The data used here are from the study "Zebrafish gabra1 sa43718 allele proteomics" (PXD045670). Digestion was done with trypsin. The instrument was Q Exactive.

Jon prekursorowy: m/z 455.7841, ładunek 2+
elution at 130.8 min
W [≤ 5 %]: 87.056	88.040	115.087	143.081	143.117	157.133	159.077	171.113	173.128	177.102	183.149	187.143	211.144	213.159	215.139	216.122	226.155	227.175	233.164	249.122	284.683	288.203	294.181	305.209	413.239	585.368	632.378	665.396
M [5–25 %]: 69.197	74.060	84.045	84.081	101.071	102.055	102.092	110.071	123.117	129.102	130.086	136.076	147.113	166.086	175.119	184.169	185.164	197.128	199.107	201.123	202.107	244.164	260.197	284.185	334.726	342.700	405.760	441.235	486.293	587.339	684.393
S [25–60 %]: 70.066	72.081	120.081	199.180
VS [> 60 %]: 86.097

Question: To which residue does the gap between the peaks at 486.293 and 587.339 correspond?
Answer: Gap of 101.046 observed, consistent with residue mass 101.048 for threonine (T).

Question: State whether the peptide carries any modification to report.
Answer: No modifications to list.

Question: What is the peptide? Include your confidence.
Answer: LIPTLEPK (very strong, 99%)

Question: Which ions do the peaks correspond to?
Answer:
70.066 immonium P
74.060 immonium T
84.045 immonium E-H2O
84.081 immonium K-NH3
86.097 immonium L/I
102.055 immonium E
129.102 y1-H2O
130.086 y1-NH3
147.113 y1
199.180 a2
226.155 y2-H2O
227.175 b2
244.164 y2
342.700 y6 2+
441.235 internal PTLE
486.293 y4
587.339 y5
684.393 y6